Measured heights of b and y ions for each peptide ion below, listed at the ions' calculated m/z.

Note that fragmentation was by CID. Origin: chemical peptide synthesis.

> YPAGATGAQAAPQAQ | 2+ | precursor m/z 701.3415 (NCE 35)
BEGIN PEAKS
218.114 1 = y(2)
261.123 1 = b(2)
332.160 1 = b(3)
346.172 1 = y(3)
389.182 1 = b(4)
443.225 75 = y(4)
460.219 1 = b(5)
514.262 11 = y(5)
561.267 1 = b(6)
585.299 4 = y(6)
618.288 1 = b(7)
689.325 2 = b(8)
713.358 2 = y(7)
784.395 1 = y(8)
817.384 5 = b(9)
841.416 1 = y(9)
888.421 12 = b(10)
942.464 7 = y(10)
959.458 100 = b(11)
1013.501 1 = y(11)
1056.511 1 = b(12)
1070.522 1 = y(12)
1184.569 8 = b(13)
1238.612 1 = y(14)
1255.607 10 = b(14)
END PEAKS

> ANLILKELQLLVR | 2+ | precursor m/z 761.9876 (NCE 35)
BEGIN PEAKS
274.187 6 = y(2)
299.171 31 = b(3)
327.221 1 = b(6)^2
371.253 2 = y(6)^2
387.271 10 = y(3)
412.255 26 = b(4)
448.284 1 = b(8)^2
499.821 5 = y(8)^2
500.355 22 = y(4)
512.313 1 = b(9)^2
525.340 11 = b(5)
556.364 15 = y(9)^2
612.906 22 = y(10)^2
625.398 15 = b(11)^2
628.414 24 = y(5)
653.434 4 = b(6)
669.448 12 = y(11)^2
674.932 6 = b(12)^2
726.469 18 = y(12)^2
741.498 42 = y(6)
782.477 12 = b(7)
870.541 100 = y(7)
895.561 7 = b(8)
998.636 82 = y(8)
1023.620 7 = b(9)
1111.720 62 = y(9)
1136.704 7 = b(10)
1224.804 12 = y(10)
1249.788 9 = b(11)
1337.888 1 = y(11)
1348.856 12 = b(12)
END PEAKS

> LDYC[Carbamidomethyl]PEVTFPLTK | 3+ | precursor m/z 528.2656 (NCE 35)
BEGIN PEAKS
181.126 1 = y(3)^2
229.118 18 = b(2)
248.160 1 = y(2)
303.186 4 = y(5)^2
353.710 14 = y(6)^2
361.245 1 = y(3)
392.182 5 = b(3)
403.245 22 = y(7)^2
458.297 33 = y(4)
467.766 26 = y(8)^2
516.292 100 = y(9)^2
552.212 32 = b(4)
596.308 6 = y(10)^2
605.366 34 = y(5)
649.265 19 = b(5)
677.839 22 = y(11)^2
706.413 78 = y(6)
735.353 9 = y(12)^2
778.308 63 = b(6)
805.482 26 = y(7)
877.376 25 = b(7)
934.524 8 = y(8)
978.424 6 = b(8)
1031.577 1 = y(9)
1125.492 2 = b(9)
END PEAKS

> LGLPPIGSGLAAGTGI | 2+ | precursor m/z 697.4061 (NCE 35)
BEGIN PEAKS
284.197 24 = b(3)
290.171 3 = y(3)
347.193 14 = y(4)
381.250 2 = b(4)
418.230 20 = y(5)
478.302 1 = b(5)
489.267 19 = y(6)
591.386 29 = b(6)
602.351 4 = y(7)
648.408 7 = b(7)
659.372 8 = y(8)
735.440 9 = b(8)
746.404 5 = y(9)
792.461 3 = b(9)
803.426 26 = y(10)
905.545 28 = b(10)
916.510 1 = y(11)
976.583 38 = b(11)
1013.563 3 = y(12)
1047.620 43 = b(12)
1104.641 8 = b(13)
1110.615 100 = y(13)
1205.689 18 = b(14)
1223.699 1 = y(14)
1262.710 5 = b(15)
1280.721 1 = y(15)
END PEAKS

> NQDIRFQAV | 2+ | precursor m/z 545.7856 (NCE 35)
BEGIN PEAKS
189.123 8 = y(2)
243.109 17 = b(2)
314.164 1 = b(5)^2
317.182 2 = y(3)
358.136 10 = b(3)
367.221 1 = y(6)^2
387.698 1 = b(6)^2
451.728 22 = b(7)^2
464.250 10 = y(4)
471.220 12 = b(4)
487.246 100 = b(8)^2
488.764 5 = y(8)^2
620.352 21 = y(5)
627.321 13 = b(5)
733.436 11 = y(6)
774.389 6 = b(6)
848.462 43 = y(7)
902.448 21 = b(7)
973.485 2 = b(8)
976.521 1 = y(8)
END PEAKS

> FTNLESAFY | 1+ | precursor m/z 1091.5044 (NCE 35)
BEGIN PEAKS
329.150 2 = y(2)
363.166 2 = b(3)
400.187 1 = y(3)
476.250 5 = b(4)
487.219 1 = y(4)
605.293 24 = b(5)
616.261 30 = y(5)
692.325 10 = b(6)
729.345 5 = y(6)
763.362 80 = b(7)
843.388 4 = y(7)
910.430 100 = b(8)
944.436 1 = y(8)
END PEAKS

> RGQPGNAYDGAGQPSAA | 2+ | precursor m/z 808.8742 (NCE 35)
BEGIN PEAKS
342.188 6 = b(3)
345.177 25 = y(4)
422.707 1 = b(8)^2
439.241 1 = b(4)
473.235 3 = y(5)
480.220 1 = b(9)^2
496.263 1 = b(5)
530.257 4 = y(6)
544.249 3 = b(11)^2
601.294 13 = y(7)
610.306 5 = b(6)
636.789 7 = b(13)^2
658.315 10 = y(8)
681.343 5 = b(7)
685.316 6 = b(14)^2
728.832 100 = b(15)^2
764.350 91 = b(16)^2
773.342 32 = y(9)
844.406 11 = b(8)
936.406 1 = y(10)
959.433 11 = b(9)
1007.443 6 = y(11)
1016.454 17 = b(10)
1087.492 10 = b(11)
1121.486 2 = y(12)
1144.513 3 = b(12)
1272.572 61 = b(13)
1275.560 17 = y(14)
END PEAKS

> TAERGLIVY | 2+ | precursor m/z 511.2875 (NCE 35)
BEGIN PEAKS
173.092 6 = b(2)
182.081 49 = y(1)
258.132 1 = b(5)^2
281.150 52 = y(2)
302.135 2 = b(3)
360.724 1 = y(6)^2
371.216 7 = b(7)^2
394.234 10 = y(3)
420.751 87 = b(8)^2
425.245 2 = y(7)^2
458.236 7 = b(4)
515.257 1 = b(5)
564.339 2 = y(5)
628.341 16 = b(6)
720.440 2 = y(6)
741.425 100 = b(7)
840.494 95 = b(8)
849.483 7 = y(7)
920.520 1 = y(8)
END PEAKS

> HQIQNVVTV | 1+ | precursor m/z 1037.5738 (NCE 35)
BEGIN PEAKS
318.202 1 = y(3)
379.209 4 = b(3)
417.271 1 = y(4)
507.267 10 = b(4)
531.314 1 = y(5)
621.310 13 = b(5)
659.372 3 = y(6)
720.379 73 = b(6)
772.456 3 = y(7)
819.447 100 = b(7)
900.515 2 = y(8)
920.495 41 = b(8)
END PEAKS

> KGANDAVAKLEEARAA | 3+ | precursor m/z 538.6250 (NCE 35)
BEGIN PEAKS
159.100 1 = y(3)^2
161.092 1 = y(2)
186.106 1 = b(4)^2
186.124 1 = b(2)
194.619 1 = y(4)^2
257.161 1 = b(3)
259.140 1 = y(5)^2
279.138 1 = b(6)^2
317.193 1 = y(3)
364.190 1 = b(8)^2
371.204 3 = b(4)
380.203 1 = y(7)^2
388.230 4 = y(4)
428.238 1 = b(9)^2
444.251 2 = y(8)^2
479.769 21 = y(9)^2
486.231 14 = b(5)
517.273 7 = y(5)
529.304 8 = y(10)^2
549.301 1 = b(11)^2
557.268 1 = b(6)
564.822 25 = y(11)^2
613.822 2 = b(12)^2
622.336 5 = y(12)^2
646.315 1 = y(6)
649.341 1 = b(13)^2
656.336 22 = b(7)
679.357 5 = y(13)^2
714.876 6 = y(14)^2
727.373 8 = b(8)
727.392 8 = b(14)^2
743.386 100 = y(15)^2
759.400 1 = y(7)
762.910 9 = b(15)^2
855.468 1 = b(9)
887.495 1 = y(8)
958.532 3 = y(9)
968.552 1 = b(10)
1057.600 1 = y(10)
1097.595 1 = b(11)
1128.637 1 = y(11)
1226.638 1 = b(12)
1243.664 1 = y(12)
END PEAKS